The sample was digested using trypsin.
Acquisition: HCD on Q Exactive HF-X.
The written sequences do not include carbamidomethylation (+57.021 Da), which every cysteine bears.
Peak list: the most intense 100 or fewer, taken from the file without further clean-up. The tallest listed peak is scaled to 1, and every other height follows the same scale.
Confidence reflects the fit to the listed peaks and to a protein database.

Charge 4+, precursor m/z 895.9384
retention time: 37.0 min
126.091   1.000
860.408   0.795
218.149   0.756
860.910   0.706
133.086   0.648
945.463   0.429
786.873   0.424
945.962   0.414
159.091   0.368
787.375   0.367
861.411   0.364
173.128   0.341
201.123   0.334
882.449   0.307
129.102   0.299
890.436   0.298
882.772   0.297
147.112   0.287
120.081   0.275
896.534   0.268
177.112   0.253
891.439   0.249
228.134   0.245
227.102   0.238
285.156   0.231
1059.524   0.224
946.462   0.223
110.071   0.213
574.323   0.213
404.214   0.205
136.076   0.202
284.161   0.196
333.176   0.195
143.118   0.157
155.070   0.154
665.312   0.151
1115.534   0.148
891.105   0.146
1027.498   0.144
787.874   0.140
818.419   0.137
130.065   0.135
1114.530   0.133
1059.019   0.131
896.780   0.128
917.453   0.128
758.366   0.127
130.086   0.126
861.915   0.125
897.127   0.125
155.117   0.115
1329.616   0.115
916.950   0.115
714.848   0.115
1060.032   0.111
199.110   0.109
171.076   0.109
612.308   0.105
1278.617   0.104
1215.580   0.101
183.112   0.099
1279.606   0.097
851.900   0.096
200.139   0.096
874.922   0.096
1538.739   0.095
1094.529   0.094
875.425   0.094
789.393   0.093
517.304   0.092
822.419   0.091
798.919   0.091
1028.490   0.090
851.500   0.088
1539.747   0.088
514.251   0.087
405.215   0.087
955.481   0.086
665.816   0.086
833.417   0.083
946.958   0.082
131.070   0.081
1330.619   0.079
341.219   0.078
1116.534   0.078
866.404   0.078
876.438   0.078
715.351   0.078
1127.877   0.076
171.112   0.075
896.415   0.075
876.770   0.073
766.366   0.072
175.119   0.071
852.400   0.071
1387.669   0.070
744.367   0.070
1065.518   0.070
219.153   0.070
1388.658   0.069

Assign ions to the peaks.
110.071: imm H
120.081: imm F
126.091: imm K(ac)-NH3
129.102: y1-H2O
130.086: y1-NH3
136.076: imm Y
143.118: imm K(ac)
147.112: y1
159.091: imm W
171.112: internal-GI
173.128: a2
183.112: b2-H2O
200.139: y2-H2O
201.123: b2
218.149: y2
219.153: y2 isotope
228.134: internal-GK[Acetyl]
284.161: b3-H2O
285.156: internal-GK[Acetyl]G
333.176: y3
341.219: internal-K[Acetyl]GI
404.214: y4
405.215: internal-IFGS
514.251: y10 2+
517.304: y5
574.323: y6
665.312: y13 2+
665.816: y13 2+ isotope
714.848: y14 2+
715.351: y14 2+ isotope
758.366: y15 2+
786.873: y16 2+
787.375: y16 2+ isotope
787.874: y16 2+ 2nd isotope
789.393: b22 3+
833.417: y8
851.900: y17-NH3 2+
852.400: y17-NH3 2+ isotope
860.408: y17 2+
860.910: y17 2+ isotope
861.411: y17 2+ 2nd isotope
861.915: y17 2+ 3rd isotope
866.404: b16-NH3 2+
874.922: b16 2+
875.425: b16 2+ isotope
890.436: y9
891.439: y9 isotope
916.950: y18 2+
917.453: y18 2+ isotope
945.463: y19 2+
945.962: y19 2+ isotope
946.462: y19 2+ 2nd isotope
946.958: y19 2+ 3rd isotope
1027.498: y10
1059.019: y21 2+
1059.524: y21 2+ isotope
1060.032: y21 2+ 2nd isotope
1114.530: y11
1115.534: b11
1116.534: b11 isotope
1215.580: y12
1278.617: b12
1329.616: y13
1330.619: y13 isotope
1387.669: y26 2+

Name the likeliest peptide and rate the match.
1) LSTSGTFIHGNYWGK[Acetyl]GIFGSVNTSHGCVGLADAK (prob. 99%)

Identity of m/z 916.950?
That's y18 2+ at m/z 916.950, in other words the last 18 residues (IFGSVNTSHGCVGLADAK), charge 2+.

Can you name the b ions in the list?
b2, b11, b12, b16 and b22.

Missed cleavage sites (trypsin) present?
Zero missed sites.

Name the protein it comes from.
Lipoprotein (SCO4934, Q9EWW2), residues 327 to 360.